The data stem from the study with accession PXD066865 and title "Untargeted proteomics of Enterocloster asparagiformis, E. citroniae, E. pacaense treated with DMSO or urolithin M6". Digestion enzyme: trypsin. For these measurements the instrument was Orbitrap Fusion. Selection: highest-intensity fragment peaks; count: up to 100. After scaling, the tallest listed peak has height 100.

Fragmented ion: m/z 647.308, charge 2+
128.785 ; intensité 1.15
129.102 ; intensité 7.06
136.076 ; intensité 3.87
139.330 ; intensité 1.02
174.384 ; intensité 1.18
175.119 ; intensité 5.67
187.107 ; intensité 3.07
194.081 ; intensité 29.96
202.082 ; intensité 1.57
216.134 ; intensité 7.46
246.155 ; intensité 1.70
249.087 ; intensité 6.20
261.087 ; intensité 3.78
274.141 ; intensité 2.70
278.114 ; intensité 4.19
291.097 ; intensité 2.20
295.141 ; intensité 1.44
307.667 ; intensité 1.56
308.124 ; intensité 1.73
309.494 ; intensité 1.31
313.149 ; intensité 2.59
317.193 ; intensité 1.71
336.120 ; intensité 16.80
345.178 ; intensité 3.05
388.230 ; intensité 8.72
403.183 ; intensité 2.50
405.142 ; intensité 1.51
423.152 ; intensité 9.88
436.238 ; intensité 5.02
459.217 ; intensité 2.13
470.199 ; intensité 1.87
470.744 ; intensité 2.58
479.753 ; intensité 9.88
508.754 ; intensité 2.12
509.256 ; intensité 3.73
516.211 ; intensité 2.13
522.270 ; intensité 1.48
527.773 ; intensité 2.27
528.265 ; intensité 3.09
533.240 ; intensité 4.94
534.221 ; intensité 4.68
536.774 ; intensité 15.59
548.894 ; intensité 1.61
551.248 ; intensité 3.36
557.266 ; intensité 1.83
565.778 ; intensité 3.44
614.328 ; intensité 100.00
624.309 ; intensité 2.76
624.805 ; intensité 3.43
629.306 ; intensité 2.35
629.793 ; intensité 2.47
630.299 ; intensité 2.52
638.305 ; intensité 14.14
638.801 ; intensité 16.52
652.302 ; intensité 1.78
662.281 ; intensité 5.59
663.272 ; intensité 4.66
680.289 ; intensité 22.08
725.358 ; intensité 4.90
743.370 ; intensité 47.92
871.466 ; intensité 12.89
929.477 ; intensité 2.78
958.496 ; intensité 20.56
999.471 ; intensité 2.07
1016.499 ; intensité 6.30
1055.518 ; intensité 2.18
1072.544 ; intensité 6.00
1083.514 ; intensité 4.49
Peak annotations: -
Match: no confident match